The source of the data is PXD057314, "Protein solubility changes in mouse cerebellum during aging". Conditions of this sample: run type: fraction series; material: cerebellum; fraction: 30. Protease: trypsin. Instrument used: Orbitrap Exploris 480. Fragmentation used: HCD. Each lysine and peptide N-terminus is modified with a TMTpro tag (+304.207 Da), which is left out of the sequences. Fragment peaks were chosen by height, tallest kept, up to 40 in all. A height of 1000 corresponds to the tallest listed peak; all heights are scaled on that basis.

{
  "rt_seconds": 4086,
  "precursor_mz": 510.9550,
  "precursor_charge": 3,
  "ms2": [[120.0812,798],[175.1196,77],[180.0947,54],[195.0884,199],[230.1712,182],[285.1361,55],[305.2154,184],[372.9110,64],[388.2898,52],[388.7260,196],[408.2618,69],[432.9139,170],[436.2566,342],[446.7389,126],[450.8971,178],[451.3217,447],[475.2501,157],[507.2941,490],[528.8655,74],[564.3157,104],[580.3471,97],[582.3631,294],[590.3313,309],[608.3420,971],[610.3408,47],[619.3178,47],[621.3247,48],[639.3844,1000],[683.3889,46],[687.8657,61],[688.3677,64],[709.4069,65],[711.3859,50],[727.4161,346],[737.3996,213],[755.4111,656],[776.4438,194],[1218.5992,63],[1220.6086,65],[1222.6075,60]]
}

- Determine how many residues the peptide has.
  Residue count: 8.

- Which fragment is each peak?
  immonium F = 120.0812, int HG = 195.0884, int FH = 285.1361, tag ion = 305.2154, y4++ = 388.7260, a1 = 408.2618, b1 = 436.2566, b5++ = 446.7389, y1 = 451.3217, b6++ = 475.2501, b2 = 507.2941, a3 = 580.3471, y2 = 582.3631, b3-H2O = 590.3313, b3 = 608.3420, y3 = 639.3844, a4 = 727.4161, b4-H2O = 737.3996, b4 = 755.4111, y4 = 776.4438

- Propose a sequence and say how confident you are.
  MATFHGMK - firm

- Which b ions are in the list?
  b1, b2, b3, b4, b5 and b6.